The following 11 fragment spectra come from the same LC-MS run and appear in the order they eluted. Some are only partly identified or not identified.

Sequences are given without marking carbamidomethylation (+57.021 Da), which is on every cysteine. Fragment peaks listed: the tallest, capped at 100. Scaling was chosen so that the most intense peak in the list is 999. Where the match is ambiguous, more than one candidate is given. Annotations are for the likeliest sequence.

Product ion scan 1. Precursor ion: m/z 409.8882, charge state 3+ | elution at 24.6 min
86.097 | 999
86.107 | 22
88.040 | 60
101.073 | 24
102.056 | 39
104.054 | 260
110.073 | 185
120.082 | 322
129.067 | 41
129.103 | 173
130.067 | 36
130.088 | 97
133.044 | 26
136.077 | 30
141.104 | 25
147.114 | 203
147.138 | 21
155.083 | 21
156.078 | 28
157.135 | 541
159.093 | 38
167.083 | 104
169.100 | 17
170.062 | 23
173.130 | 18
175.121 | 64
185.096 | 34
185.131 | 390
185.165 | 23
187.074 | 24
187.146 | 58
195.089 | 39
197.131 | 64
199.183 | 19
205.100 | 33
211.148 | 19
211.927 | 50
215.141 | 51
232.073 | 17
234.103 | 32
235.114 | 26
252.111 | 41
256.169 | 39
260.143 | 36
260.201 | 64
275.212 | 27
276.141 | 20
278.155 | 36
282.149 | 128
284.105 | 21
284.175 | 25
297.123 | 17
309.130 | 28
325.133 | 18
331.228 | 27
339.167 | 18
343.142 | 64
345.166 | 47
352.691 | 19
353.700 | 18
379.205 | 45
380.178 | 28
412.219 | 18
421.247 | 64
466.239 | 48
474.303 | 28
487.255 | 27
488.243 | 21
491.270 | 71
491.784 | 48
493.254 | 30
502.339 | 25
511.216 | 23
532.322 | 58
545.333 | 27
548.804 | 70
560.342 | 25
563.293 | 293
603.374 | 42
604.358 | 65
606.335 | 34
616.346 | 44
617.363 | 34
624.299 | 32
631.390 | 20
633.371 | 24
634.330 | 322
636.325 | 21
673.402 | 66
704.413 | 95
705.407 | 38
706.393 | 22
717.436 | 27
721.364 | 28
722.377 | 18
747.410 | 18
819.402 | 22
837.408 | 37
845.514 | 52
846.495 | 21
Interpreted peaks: y1 147.114, y2 260.201, y3 331.228, y4 491.270, y5 604.358, y6 717.436, y8 845.514, y9 2+ 491.784, y11 2+ 548.804, b6 511.216, b7 624.299, y1-H2O 129.103, y1-NH3 130.088, int. GGH 252.111, int. ICA 345.166, L/I immonium 86.097, M immonium 104.054, H immonium 110.073, C(cam) immonium 133.044
Likeliest peptide: MGGHGALICALK (prob. 98%)
PTMs: only the fixed ones
Intensity explained: 36%
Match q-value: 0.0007
Order taken from the database: G5-A6

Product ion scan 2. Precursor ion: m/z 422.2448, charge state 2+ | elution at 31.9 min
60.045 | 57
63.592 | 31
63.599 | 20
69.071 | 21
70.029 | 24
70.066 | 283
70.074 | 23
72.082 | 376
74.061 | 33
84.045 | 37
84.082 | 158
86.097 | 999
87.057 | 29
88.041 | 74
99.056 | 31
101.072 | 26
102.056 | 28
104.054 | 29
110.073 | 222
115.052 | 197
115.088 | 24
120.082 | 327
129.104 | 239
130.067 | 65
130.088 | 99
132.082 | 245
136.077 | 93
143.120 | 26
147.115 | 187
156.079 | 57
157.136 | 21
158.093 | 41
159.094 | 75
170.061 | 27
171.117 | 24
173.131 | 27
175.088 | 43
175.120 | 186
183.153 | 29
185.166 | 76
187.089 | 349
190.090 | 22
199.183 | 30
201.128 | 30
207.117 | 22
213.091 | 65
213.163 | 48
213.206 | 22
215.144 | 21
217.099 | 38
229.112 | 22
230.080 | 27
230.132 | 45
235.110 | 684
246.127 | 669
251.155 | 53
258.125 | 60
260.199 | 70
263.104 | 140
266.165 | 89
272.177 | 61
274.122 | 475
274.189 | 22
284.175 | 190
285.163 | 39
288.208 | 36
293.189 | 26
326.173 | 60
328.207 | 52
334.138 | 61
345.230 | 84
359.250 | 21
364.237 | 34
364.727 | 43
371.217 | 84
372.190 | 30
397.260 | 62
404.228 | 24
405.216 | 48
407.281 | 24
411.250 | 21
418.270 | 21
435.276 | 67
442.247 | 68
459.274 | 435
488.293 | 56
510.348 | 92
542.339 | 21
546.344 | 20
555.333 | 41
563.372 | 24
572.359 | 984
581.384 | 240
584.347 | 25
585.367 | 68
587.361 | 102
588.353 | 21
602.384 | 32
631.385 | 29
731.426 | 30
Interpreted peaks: y1 147.115, y2 284.175, y3 397.260, y4 510.348, y5 581.384, y6 2+ 364.727, b2 263.104, b3 334.138, y1-H2O 129.104, y1-NH3 130.088, y2-H2O 266.165, a1 88.041, a2 235.110, int. LIH 364.237, int. ALIH 435.276, K-NH3 immonium 84.082, L/I immonium 86.097, H immonium 110.073, F immonium 120.082
Likeliest peptide: DFALIHK (prob. 95%)
PTMs: none
Intensity explained: 36%
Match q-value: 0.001
Order taken from the database: none

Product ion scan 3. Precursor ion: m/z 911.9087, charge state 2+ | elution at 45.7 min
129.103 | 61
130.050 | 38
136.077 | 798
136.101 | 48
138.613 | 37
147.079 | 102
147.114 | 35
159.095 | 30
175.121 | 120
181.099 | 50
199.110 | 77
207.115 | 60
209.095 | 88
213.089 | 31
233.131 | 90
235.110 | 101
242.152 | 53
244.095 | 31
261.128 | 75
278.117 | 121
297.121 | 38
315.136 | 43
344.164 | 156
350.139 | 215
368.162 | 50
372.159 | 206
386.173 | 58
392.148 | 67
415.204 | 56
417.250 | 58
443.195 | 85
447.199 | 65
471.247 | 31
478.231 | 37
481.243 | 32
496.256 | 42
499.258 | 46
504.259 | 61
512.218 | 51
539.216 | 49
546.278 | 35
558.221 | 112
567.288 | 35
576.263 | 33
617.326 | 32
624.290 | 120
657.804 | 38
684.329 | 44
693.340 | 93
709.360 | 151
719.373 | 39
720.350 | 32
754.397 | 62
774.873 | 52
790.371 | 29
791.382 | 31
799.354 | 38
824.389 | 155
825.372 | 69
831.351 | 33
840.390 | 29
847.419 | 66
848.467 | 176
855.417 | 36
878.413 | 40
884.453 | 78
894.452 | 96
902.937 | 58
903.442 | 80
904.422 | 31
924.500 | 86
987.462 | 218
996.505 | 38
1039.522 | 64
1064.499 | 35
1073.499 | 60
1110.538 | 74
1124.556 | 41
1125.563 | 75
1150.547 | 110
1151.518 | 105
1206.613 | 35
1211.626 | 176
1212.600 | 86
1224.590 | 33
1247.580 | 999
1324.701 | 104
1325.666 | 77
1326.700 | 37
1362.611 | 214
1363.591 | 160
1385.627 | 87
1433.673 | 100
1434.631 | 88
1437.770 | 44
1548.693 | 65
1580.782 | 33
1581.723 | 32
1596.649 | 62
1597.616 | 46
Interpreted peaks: y1 175.121, y3 417.250, y5 709.360, y6 824.389, y7 987.462, y9 1247.580, y9 2+ 624.290, y10 1362.611, b2-H2O 209.095, b3-H2O 372.159, b4-H2O 443.195, b5-H2O 558.221, a2 199.110, int. YAD 350.139, Y immonium 136.077
Likeliest peptide: EPYADPYYDYEIER (prob. 99%)
PTMs: none
Intensity explained: 41%
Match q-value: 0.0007
Order taken from the database: E1-A4, P6-Y7, Y10-E11, I12-E13

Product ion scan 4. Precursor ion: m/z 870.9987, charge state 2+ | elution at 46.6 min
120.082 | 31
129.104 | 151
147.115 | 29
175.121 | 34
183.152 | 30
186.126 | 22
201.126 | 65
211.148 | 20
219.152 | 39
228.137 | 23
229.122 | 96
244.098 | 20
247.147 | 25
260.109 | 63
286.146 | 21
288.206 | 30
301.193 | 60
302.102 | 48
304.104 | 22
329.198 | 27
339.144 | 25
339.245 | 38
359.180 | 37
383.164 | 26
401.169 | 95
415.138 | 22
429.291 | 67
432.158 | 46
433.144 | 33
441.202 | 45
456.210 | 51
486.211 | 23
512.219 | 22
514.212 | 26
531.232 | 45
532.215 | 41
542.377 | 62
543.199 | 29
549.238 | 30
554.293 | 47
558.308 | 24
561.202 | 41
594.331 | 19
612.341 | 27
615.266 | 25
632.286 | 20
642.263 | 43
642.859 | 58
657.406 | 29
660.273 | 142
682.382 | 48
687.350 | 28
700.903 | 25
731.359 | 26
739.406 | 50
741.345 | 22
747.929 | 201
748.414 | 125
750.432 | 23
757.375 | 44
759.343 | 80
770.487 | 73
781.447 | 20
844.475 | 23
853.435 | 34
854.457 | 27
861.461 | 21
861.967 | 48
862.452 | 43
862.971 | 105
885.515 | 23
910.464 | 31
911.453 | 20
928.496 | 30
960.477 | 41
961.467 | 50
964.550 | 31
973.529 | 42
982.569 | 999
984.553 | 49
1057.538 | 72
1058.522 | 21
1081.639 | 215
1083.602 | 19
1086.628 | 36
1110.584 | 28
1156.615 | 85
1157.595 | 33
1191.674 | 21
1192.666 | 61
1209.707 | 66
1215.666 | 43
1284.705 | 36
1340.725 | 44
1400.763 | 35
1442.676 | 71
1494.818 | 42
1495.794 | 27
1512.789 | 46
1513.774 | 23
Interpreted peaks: y1 175.121, y3 329.198, y6 558.308, y7 687.350, y9 928.496, y10 1057.538, y11 1156.615, y12 1284.705, y12 2+ 642.859, y14 2+ 747.929, b2 247.147, y14-NH3 2+ 739.406, a2 219.152, F immonium 120.082
Likeliest peptide: FVPIKVEQIEAGTPGR (prob. 99%)
PTMs: none
Intensity explained: 13%
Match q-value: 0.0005
Order taken from the database: F1-V2, P3-I4, Q8-I9, A11-T13, P14-G15

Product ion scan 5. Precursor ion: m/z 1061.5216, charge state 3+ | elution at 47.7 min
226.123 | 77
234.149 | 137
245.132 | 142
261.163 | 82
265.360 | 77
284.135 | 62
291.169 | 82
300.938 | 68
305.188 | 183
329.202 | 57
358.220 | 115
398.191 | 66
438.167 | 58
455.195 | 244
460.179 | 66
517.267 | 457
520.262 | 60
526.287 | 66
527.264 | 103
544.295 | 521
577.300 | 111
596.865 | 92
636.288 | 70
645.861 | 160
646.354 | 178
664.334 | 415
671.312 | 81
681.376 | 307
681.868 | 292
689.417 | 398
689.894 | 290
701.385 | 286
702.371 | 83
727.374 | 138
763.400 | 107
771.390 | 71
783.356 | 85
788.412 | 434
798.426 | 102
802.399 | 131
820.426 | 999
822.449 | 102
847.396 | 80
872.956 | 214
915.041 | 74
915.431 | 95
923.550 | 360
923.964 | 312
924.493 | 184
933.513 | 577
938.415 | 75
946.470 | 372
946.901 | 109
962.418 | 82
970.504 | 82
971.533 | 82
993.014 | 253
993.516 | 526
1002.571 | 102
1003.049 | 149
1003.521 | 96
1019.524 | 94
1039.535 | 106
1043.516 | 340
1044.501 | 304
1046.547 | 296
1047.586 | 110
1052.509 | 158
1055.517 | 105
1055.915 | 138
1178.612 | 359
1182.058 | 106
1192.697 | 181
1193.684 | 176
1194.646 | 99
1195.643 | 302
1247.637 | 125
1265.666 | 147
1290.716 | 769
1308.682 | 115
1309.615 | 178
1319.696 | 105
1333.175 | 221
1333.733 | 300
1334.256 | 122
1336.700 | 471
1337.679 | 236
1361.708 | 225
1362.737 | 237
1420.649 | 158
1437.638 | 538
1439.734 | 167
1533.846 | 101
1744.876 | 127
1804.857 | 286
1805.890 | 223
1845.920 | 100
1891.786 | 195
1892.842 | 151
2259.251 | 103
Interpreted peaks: y3 291.169, y7 577.300, y8 664.334, y9 763.400, y10 820.426, y11 933.513, y14 1290.716, y14 2+ 645.861, y25 2+ 1247.637, b5 460.179, b13 1437.638, b18 1892.842, b18 2+ 946.901, b22 2+ 1182.058, y10-H2O 802.399, y15-H2O 2+ 701.385, prec-H2O 3+ 1055.517
Likeliest peptide: AGDSEQTLQNHQQPN[Deamidated]GGEPFLIGVSGGTASGK (prob. 55%); or AGDSEQTLQN[Deamidated]HQQPNGGEPFLIGVSGGTASGK (prob. 15%); or AGDSEQTLQ[Deamidated]NHQQPNGGEPFLIGVSGGTASGK (prob. 5%); or AGDSEQTLQNHQ[Deamidated]QPNGGEPFLIGVSGGTASGK (prob. 5%)
Localization is not certain.

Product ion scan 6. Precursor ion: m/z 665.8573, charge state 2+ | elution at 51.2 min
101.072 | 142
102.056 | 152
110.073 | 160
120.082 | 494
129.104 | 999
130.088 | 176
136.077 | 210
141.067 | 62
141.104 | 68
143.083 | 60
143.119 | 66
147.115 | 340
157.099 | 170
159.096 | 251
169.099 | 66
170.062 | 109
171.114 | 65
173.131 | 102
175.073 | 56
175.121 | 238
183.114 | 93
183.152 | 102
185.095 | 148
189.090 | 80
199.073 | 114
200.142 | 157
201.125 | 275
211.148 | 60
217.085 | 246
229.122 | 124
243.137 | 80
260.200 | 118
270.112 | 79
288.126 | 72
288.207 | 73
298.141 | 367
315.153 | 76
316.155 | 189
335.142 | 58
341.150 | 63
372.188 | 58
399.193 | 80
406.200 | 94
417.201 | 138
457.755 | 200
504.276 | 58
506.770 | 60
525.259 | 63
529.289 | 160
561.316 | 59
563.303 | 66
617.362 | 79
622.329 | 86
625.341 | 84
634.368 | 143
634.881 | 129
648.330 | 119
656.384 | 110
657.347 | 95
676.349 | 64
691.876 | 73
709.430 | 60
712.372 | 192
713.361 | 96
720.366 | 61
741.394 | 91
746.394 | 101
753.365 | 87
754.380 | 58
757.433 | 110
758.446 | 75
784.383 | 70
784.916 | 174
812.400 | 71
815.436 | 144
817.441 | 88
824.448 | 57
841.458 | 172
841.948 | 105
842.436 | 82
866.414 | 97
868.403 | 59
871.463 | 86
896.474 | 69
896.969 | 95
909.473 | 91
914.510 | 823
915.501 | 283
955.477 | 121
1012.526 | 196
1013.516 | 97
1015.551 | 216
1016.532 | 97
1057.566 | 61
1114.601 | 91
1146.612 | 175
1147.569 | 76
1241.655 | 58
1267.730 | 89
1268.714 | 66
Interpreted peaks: y1 175.121, y2 288.207, y4 504.276, y5 617.362, y6 746.394, y7 817.441, y8 914.510, y8 2+ 457.755, y9 1015.551, y10 1114.601, b2 217.085, b3 316.155, b4 417.201, y8-H2O 896.474, b2-H2O 199.073, b3-H2O 298.141, b4-H2O 399.193, a2 189.090, prec-NH3 2+ 657.347, E immonium 102.056
Likeliest peptide: DTVTPAELSELR (prob. 99%)
PTMs: none
Intensity explained: 26%
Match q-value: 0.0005
Order taken from the database: D1-T2, S9-E10

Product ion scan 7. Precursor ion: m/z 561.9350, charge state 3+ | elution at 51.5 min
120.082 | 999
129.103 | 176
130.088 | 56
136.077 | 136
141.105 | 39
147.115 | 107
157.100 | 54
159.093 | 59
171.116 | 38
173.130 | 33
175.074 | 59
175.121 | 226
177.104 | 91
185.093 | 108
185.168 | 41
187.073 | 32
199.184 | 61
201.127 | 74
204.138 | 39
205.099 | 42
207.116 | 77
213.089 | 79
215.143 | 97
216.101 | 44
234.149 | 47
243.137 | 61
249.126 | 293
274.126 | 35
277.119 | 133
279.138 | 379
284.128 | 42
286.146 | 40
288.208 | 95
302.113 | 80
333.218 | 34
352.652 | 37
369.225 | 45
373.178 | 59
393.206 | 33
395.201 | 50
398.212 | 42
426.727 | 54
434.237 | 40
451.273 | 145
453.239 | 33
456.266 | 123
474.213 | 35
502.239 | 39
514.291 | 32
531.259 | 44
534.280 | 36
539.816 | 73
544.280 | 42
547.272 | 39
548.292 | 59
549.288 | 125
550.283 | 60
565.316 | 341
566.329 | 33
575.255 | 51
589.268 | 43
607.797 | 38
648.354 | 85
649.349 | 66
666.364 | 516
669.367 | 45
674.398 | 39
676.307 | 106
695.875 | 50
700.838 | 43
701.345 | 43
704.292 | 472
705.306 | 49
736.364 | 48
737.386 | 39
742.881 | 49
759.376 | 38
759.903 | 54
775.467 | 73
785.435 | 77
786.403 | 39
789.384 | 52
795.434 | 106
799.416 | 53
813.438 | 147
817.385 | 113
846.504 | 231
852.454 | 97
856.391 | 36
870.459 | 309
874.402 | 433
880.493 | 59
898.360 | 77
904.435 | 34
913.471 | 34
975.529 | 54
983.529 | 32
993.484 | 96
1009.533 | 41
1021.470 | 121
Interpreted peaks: y1 175.121, y5 549.288, y6 648.354, y8 913.471, y9 2+ 550.283, y10 2+ 607.797, y11 2+ 700.838, y12 2+ 736.364, b2 213.089, b3 284.128, a2 185.093, Y immonium 136.077, W immonium 159.093, y11 2+ isotope 701.345
Likeliest peptide: DPAWDWQHVGPGYR (prob. 90%)
PTMs: none
Intensity explained: 11%
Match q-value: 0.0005
Order taken from the database: D1-P2, Q7-H8, G10-Y13

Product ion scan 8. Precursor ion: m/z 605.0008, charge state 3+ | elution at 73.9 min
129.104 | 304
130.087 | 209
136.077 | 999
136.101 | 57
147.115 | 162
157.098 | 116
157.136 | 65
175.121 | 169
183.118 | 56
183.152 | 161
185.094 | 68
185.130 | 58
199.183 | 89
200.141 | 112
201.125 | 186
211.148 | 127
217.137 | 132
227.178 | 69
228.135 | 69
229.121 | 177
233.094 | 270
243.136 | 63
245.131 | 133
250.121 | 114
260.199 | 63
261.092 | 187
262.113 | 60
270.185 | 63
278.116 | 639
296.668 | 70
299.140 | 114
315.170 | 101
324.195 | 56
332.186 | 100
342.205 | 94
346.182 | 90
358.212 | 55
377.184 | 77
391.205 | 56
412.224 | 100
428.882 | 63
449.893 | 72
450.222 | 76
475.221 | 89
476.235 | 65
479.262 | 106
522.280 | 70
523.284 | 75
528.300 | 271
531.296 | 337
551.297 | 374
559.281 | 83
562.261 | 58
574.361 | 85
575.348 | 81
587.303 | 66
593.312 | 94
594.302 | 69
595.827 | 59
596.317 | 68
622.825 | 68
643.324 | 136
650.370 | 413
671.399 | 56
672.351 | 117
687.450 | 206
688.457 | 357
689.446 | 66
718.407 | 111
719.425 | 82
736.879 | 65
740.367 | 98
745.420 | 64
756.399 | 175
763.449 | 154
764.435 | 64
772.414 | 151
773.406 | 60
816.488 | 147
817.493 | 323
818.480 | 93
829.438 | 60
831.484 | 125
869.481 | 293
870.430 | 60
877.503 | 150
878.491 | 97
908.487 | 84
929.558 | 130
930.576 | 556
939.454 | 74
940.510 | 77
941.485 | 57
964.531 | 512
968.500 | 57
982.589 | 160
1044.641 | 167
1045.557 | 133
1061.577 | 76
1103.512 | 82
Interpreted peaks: y1 175.121, y6 745.420, y7 908.487, y8 1045.557, y8 2+ 523.284, y9 2+ 587.303, y10 2+ 622.825, y11 2+ 672.351, y12 2+ 736.879, b2 157.098, b3 270.185, y15-H2O 2+ 869.481, a2 129.104, Y immonium 136.077
Likeliest peptide: GVLAEVAQHYQDTLIR (prob. 95%)
PTMs: none
Intensity explained: 19%
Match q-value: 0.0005
Order taken from the database: G1-V2, Q11-I15

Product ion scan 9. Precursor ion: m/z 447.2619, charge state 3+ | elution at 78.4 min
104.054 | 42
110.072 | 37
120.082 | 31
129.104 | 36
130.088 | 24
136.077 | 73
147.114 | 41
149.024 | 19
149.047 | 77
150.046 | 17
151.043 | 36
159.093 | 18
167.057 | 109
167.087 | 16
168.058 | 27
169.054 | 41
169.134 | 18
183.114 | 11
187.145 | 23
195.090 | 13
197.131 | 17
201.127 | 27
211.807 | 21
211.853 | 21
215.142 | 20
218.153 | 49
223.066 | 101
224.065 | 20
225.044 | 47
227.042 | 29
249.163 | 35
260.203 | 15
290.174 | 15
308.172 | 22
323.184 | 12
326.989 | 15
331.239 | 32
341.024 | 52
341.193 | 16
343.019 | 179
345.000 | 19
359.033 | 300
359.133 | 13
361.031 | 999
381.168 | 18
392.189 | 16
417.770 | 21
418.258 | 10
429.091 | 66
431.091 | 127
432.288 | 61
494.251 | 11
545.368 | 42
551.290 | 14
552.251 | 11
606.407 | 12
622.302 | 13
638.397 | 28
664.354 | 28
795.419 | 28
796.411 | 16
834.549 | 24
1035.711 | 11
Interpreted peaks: y1 147.114, y2 218.153, y3 331.239, y4 432.288, y5 545.368, b3 308.172, b4 494.251, b6 664.354, y1-H2O 129.104, y1-NH3 130.088, y2-NH3 201.127, M immonium 104.054, H immonium 110.072, W immonium 159.093
Likeliest peptide: LGHWLGMITLAK (prob. 90%)
PTMs: none
Intensity explained: 14%
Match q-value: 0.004
Order taken from the database: L1-H3, L5-G6

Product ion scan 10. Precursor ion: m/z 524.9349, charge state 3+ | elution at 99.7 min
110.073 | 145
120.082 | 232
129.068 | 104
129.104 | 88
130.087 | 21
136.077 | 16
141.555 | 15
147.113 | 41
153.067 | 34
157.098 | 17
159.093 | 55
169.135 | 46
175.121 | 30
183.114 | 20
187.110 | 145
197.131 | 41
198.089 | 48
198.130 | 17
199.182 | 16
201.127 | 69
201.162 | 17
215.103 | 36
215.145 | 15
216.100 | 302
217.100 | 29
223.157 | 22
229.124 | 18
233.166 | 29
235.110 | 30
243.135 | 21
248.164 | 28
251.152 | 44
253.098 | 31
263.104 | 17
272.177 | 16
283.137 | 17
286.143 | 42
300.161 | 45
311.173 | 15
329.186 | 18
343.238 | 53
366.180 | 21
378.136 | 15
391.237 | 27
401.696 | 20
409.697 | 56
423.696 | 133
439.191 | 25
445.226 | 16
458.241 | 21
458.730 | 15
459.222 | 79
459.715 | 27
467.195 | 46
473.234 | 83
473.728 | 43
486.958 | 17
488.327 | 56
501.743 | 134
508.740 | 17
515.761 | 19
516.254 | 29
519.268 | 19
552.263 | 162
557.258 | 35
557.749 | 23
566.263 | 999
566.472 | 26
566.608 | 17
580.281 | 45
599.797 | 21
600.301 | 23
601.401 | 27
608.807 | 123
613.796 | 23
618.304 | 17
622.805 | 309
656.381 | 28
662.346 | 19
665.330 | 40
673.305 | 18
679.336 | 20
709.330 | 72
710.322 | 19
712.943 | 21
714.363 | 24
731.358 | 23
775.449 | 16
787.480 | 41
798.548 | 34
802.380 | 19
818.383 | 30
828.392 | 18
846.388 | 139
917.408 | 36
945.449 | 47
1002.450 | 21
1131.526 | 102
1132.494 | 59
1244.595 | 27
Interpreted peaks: y1 147.113, y6 846.388, y6 2+ 423.696, y7 945.449, y7 2+ 473.234, y8 1002.450, y8 2+ 501.743, y9 1131.526, y9 2+ 566.263, y10 1244.595, y10 2+ 622.805, b2 201.127, b3 329.186, y1-H2O 129.104, y1-NH3 130.087, y9-H2O 2+ 557.258, y9-NH3 2+ 557.749, y10-H2O 2+ 613.796, b2-H2O 183.114, b3-H2O 311.173, int. EGV 286.143, int. LEG 300.161, Y immonium 136.077
Likeliest peptide: LSQLEGVNVERYK plus a calcium ion in place of two protons (+37.947 Da), site not determined (prob. 90%)

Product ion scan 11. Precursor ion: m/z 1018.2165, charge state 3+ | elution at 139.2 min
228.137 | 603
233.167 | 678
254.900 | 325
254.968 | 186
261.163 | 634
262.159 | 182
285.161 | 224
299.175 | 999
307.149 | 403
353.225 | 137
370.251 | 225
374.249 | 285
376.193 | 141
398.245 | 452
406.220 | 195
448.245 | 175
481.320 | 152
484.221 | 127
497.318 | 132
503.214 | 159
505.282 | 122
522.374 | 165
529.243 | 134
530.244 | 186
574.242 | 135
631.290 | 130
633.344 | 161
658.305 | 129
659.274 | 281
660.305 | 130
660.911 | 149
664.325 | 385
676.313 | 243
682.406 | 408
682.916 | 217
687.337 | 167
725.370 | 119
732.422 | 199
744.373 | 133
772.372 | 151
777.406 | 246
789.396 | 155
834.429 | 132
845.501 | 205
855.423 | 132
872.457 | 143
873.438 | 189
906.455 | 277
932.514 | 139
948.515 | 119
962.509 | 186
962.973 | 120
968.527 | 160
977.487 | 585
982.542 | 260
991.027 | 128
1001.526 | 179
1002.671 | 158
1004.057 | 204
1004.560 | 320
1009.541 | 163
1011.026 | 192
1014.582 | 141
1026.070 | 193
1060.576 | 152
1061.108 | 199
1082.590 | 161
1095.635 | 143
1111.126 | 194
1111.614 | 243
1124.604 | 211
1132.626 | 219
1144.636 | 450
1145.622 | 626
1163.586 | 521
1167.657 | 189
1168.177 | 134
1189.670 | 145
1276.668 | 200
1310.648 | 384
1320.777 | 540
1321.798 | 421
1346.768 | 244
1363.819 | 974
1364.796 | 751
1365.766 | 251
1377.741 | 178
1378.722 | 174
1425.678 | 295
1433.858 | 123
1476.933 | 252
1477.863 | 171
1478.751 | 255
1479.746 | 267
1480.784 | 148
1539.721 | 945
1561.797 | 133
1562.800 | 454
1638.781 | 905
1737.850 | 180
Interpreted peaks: -
Likeliest peptide: unassigned

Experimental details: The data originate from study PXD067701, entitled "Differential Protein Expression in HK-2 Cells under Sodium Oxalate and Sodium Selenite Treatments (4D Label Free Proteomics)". The biological material was derived from Homo sapiens. The sample: strain: HK-2; material: cells. Enzyme: trypsin. Instrument used: Q Exactive. Fragmentation used: HCD.